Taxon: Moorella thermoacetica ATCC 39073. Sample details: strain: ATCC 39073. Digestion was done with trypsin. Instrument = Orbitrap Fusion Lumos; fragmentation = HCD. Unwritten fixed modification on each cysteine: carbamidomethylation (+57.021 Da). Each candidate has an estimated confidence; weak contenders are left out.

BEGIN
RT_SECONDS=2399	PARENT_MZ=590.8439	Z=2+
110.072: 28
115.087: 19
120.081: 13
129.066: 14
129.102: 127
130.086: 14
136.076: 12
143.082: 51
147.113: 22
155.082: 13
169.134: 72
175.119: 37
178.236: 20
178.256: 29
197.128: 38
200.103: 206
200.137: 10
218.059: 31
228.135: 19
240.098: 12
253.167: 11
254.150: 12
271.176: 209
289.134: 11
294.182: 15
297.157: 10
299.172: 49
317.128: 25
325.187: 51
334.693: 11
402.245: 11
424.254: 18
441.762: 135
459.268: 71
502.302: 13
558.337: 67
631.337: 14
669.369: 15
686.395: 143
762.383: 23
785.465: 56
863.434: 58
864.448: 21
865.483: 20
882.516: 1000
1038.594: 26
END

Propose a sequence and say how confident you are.
AAGVPVQVGGGIR, probability 0.99

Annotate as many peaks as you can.
a2: 115.087
internal AG: 129.066
b2: 143.082
internal VP-CO: 169.134
y1: 175.119
internal VP: 197.128
b3: 200.103
internal VQ: 228.135
internal GVP: 254.150
y2-NH3: 271.176
b4: 299.172
internal PVQ: 325.187
y4: 402.245
internal VPVQ: 424.254
y9++: 441.762
y5: 459.268
y6: 558.337
y7-NH3: 669.369
y7: 686.395
y8: 785.465
y9-NH3: 865.483
y9: 882.516